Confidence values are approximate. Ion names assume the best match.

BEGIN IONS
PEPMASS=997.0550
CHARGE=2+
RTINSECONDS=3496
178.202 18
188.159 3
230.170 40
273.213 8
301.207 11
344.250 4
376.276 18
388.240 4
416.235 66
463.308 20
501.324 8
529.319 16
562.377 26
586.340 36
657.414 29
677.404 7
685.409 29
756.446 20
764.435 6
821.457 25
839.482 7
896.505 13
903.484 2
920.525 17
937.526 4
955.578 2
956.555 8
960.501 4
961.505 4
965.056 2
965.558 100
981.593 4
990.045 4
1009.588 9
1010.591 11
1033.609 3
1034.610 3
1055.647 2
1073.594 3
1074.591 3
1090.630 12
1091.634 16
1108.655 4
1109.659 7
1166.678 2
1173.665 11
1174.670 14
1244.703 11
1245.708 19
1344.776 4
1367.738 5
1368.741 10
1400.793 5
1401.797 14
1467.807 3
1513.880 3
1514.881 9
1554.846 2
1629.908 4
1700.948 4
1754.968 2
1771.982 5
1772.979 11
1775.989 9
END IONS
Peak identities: b2 416.235 | cleaved tag 230.170 | b4 586.340 | b5 685.409 | a5 657.414 | y3 562.377 | y6 821.457 | b6 756.446 | y2 463.308 | y1 376.276 | y7 920.525 | y9 M+1 1091.634 | b3 529.319 | y10-64 M+1 1174.670 | b8-64 896.505 | y9 1090.630 | y10-64 1173.665 | y11-64 1244.703 | b9-64 M+1 1010.591 | b1 301.207 | b9-64 1009.588 | a3 501.324 | a1 273.213 | b7-64 839.482 | y4 677.404 | y5 764.435 | y13-64 1400.793 | b13-64 1367.738 | b8 M+1 961.505 | b10-64 1108.655 | a2 388.240 | b8 960.501 | y8 M+1 1034.610 | y8 1033.609 | b9 M+1 1074.591 | y14-64 1513.880 | b9 1073.594 | b7 903.484 | precursor-64^2 965.056
Best hit: [TMT6plex]-ADIGVAM[Oxidation]GIVGSDVSK[TMT6plex]
Confidence: 99%
Chemical formula: C80[13C]8H151N19[15N]2O28S | Bond coverage: 15 of 15 | From protein: Sodium/potassium-transporting ATPase subunit alpha-1 (Atp1a1, Q8VDN2) | Position in protein: 728-743 | Order taken from the database: none

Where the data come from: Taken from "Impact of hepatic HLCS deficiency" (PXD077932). Biological source: Mus musculus. Recorded for this sample: run type: fraction series; material: liver; genotype: Hlcs floxed; time: 24 h fasted; tmt mix: eGFP-injected control and iCre-injected Hlcs liver knockout; fraction: 3. Protease for the digest: trypsin. Fragmentation: HCD; instrument: Orbitrap Fusion Lumos.